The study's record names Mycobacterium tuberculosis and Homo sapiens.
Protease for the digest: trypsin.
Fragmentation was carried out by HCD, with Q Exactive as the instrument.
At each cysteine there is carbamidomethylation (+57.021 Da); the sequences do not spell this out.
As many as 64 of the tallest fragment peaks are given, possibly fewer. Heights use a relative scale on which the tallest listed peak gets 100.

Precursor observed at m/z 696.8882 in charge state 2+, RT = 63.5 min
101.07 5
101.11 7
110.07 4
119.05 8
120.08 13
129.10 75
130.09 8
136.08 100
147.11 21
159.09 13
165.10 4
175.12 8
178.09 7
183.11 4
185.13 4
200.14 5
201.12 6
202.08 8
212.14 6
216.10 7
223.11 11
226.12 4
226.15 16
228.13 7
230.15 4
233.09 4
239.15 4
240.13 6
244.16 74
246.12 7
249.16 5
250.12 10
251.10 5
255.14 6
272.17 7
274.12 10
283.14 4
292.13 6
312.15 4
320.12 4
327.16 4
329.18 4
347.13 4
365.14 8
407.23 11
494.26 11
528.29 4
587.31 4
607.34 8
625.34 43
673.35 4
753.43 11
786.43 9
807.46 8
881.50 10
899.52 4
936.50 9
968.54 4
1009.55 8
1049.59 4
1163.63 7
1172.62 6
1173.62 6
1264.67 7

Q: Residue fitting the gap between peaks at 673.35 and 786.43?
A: Here the gap is 113.08, a match for leucine or isoleucine (L/I) with its residue mass of 113.08.

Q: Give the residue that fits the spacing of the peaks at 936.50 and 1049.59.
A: That is a gap of 113.09, so it matches leucine or isoleucine (L/I) (residue mass 113.08).

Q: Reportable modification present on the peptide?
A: No.

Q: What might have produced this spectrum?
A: KTNLESILSYPK, 99%

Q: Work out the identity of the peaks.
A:
a1 101.11
y1-H2O 129.10
y1-NH3 130.09
imm. Y 136.08
y1 147.11
internal SI-H2O 183.11
internal NL-CO 200.14
internal SI 201.12
b2-H2O 212.14
internal TN 216.10
internal SY-CO 223.11
y2-H2O 226.15
internal NL 228.13
b2 230.15
internal SY-H2O 233.09
y2 244.16
internal SY 251.10
b3-NH3 327.16
internal TNL 329.18
y3 407.23
y4 494.26
y5 607.34
b6 673.35
b7 786.43
y7 807.46
b8 899.52
y8 936.50
b9-H2O 968.54
y9 1049.59
y10 1163.63
y11 1264.67

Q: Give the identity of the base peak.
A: m/z 136.08, ion imm. Y, the immonium ion of tyrosine.

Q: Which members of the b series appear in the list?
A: b2, b6, b7 and b8.

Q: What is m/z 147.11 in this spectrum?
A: The ion observed at m/z 147.11 is y1. It represents the last residue (K), charge 1+.

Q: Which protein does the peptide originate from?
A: Plasma protease C1 inhibitor (SERPING1, P05155, Homo sapiens), residues 190 to 201.